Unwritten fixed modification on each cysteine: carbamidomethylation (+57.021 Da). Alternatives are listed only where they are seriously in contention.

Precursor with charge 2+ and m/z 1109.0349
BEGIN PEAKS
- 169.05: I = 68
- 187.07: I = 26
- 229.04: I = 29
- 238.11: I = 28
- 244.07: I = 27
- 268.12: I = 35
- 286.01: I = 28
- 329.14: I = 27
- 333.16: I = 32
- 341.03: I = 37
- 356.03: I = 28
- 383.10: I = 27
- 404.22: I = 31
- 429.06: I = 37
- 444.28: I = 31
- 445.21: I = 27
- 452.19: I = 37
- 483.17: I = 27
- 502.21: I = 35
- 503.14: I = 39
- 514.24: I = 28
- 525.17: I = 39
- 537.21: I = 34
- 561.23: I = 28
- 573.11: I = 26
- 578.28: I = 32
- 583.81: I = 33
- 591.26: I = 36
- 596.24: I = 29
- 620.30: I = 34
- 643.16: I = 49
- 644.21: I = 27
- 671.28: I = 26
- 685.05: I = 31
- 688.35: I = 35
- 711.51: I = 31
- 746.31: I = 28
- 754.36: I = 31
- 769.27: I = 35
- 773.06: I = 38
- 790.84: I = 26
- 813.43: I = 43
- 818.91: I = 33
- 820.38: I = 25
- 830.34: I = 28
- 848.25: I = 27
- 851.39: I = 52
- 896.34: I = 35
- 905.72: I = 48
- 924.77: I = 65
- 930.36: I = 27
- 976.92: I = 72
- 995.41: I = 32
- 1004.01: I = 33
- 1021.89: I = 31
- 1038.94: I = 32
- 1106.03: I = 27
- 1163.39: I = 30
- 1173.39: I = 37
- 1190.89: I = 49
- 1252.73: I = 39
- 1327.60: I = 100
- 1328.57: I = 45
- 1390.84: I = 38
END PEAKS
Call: EFPASVQMPEGENLQQVWK
Probability: 90%
Modifications: none | Calculated mass: 2216.0572 Da | Precursor error: -0.9 ppm | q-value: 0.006 | Source protein: Phosphoglycerate mutase (Tery_2181, Q113B2) | Location: 346-364 | Protein's organism: Trichodesmium erythraeum | Residues whose order the peaks leave open: E1-M8, P9-G11, E12-L14, Q15-V17, W18-K19
Explained peaks: 333.16 y2, 356.03 b3-H2O, 514.24 b5-H2O, 671.28 y5-NH3, 688.35 y5, 1173.39 b11, 1327.60 y11, 1328.57 y11 M+1

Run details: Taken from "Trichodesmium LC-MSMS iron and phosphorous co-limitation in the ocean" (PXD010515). The biological material was derived from Trichodesmium erythraeum IMS101. Protease used: trypsin. The instrument in this experiment was Orbitrap Fusion. MS2 resolution: low (0.5 m/z tolerance).